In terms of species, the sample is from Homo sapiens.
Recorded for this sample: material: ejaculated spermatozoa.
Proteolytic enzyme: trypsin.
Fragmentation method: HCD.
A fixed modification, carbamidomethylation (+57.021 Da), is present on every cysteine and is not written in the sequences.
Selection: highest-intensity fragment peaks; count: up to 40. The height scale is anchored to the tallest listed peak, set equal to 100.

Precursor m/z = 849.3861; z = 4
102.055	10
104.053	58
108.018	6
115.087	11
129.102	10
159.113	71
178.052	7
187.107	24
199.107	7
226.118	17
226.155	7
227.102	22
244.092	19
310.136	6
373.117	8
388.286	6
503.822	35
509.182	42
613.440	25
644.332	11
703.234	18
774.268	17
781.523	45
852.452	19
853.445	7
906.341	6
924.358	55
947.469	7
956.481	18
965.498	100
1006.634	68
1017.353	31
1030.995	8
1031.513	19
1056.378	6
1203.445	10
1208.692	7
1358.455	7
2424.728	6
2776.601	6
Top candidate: SVPCDSNEANEMMPETSSGYSDPQPAPKKLK
ID confidence: fairly confident
Modifications: only the fixed ones
Explained intensity: 71%
Precursor neutral mass: 3393.515 Da
Order not fixed by the main ion series: S1-V2, P3-E11, P14-E15, T16-Y20, S21-D22, P23-Q24, P25-A26, P27-K28, K29-K31
Ions assigned: imm E 102.055, imm M 104.053, y1-18 129.102, a2 159.113, b2 187.107, int PE-28 199.107, int PQ 226.118, int PK 226.155, int PE 227.102, int NE 244.092, int PCD 373.117, y3 388.286, y9^2+ 503.822, y5 613.440, int PCDSNE 703.234, y7 781.523, y16^2+ 852.452, y18-18^2+ 956.481, y18^2+ 965.498, y9 1006.634, y19^2+ 1030.995, b11 1203.445, y11 1208.692